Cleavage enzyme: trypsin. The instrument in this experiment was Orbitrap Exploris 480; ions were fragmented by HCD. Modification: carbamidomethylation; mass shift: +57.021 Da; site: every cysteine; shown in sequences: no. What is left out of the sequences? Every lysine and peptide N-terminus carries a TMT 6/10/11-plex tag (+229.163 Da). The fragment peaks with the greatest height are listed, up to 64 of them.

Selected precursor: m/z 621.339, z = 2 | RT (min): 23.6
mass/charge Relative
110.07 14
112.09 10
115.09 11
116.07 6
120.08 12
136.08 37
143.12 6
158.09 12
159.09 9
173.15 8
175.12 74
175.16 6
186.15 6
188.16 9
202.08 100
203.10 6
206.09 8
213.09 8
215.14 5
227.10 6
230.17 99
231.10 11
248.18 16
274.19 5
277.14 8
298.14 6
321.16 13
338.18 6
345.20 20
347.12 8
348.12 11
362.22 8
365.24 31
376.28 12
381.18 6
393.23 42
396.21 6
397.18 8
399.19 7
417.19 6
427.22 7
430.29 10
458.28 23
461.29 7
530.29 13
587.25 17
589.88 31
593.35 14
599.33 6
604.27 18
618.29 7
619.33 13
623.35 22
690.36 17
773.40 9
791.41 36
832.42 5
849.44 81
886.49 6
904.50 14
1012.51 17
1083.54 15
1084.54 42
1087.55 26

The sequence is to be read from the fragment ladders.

Taking the precursor at m/z 621.339 with its charge of 2+, we get a neutral mass of 1240.663 Da.

Start at 19.018 (water plus a proton) and follow the y series from the C-terminus:
y1 175.12: +156.10 = R
y2 338.18: +163.06 = Y
y? 623.35: +285.17 = an open gap
y? 849.44: +226.09 = a gap (could be E + P, in either order)
Last y -> MH+ (whole peptide): 392.23 = Y with the terminal +229.16

In the b series, reading runs from the N-terminus and begins at a proton (1.007):
b1 393.23: +392.22 = Y with the terminal +229.16
b3 619.33: +226.10 = a gap (could be E + P, in either order)
b4 690.36: +71.03 = A
b5 791.41: +101.05 = T
b6 904.50: +113.09 = L/I
Difference between MH+ less water and the last b ion: 319.16 = a gap (could be R + Y, in either order)

Result: Y{226.10}ATLYR, incomplete where a mass is shown. Any L could be I.

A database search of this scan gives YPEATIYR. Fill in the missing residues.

226.10 Da is PE, whose residues add up to 226.095.
Peptide mass: 1240.665 Da (calculated).

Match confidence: 99%
Peak identities: whole tag = 230.17; y7 = 849.44; y1 = 175.12; b1 = 393.23; imm Y = 136.08; b5 = 791.41; a1 = 365.24; y5 = 623.35; b4 = 690.36; b6 = 904.50; y2-NH3 = 321.16; b3 = 619.33; y1-NH3 = 158.09; imm R-NH3 = 112.09; b5-H2O = 773.40; internal-PEAT = 399.19; internal-PEA = 298.14; y2 = 338.18; b6-H2O = 886.49; y7-NH3 = 832.42